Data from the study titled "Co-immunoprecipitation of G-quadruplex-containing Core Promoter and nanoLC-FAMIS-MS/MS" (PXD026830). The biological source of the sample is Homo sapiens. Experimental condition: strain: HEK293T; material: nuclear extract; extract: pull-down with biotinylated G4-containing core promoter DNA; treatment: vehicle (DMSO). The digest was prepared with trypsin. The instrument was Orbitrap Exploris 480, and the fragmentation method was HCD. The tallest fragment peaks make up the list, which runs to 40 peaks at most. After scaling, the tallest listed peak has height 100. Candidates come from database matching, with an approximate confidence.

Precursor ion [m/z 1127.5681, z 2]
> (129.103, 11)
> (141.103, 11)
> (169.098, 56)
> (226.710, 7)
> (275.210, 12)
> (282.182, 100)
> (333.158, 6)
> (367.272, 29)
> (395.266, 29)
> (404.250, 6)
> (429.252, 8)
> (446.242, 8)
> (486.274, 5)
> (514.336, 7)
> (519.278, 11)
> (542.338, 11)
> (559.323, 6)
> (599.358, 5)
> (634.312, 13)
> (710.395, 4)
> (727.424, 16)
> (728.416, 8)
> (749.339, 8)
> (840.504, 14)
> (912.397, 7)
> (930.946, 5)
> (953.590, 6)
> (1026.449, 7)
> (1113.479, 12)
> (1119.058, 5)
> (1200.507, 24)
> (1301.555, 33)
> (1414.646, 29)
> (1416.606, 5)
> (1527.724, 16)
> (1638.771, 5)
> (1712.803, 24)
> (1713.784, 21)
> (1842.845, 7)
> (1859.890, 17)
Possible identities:
#1 PALIFGQLLTSSNYDDDEKK 0.99
PTMs: none
Formula: C100H156N24O35
Mass error: +2.3 ppm
Matched intensity: 88%
Cleavages seen: 17 of 19
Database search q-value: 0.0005
Neutral mass: 2253.122 Da
Cleavage: one end was not made by the enzyme
Fragment matches:
> (129.103, 11) = y(1)-H2O
> (141.103, 11) = a(2)
> (169.098, 56) = b(2)
> (226.710, 7) = unassigned
> (275.210, 12) = y(2)
> (282.182, 100) = b(3)
> (333.158, 6) = internal FGQ
> (367.272, 29) = a(4)
> (395.266, 29) = b(4)
> (404.250, 6) = y(3)
> (429.252, 8) = unassigned
> (446.242, 8) = internal IFGQ
> (486.274, 5) = unassigned
> (514.336, 7) = unassigned
> (519.278, 11) = y(4)
> (542.338, 11) = b(5)
> (559.323, 6) = unassigned
> (599.358, 5) = b(6)
> (634.312, 13) = y(5)
> (710.395, 4) = b(7)-NH3
> (727.424, 16) = b(7)
> (728.416, 8) = unassigned
> (749.339, 8) = y(6)
> (840.504, 14) = b(8)
> (912.397, 7) = y(7)
> (930.946, 5) = unassigned
> (953.590, 6) = b(9)
> (1026.449, 7) = y(8)
> (1113.479, 12) = y(9)
> (1119.058, 5) = p-NH3²⁺
> (1200.507, 24) = y(10)
> (1301.555, 33) = y(11)
> (1414.646, 29) = y(12)
> (1416.606, 5) = unassigned
> (1527.724, 16) = y(13)
> (1638.771, 5) = y(14)-NH3
> (1712.803, 24) = y(15)
> (1713.784, 21) = unassigned
> (1842.845, 7) = y(16)-NH3
> (1859.890, 17) = y(16)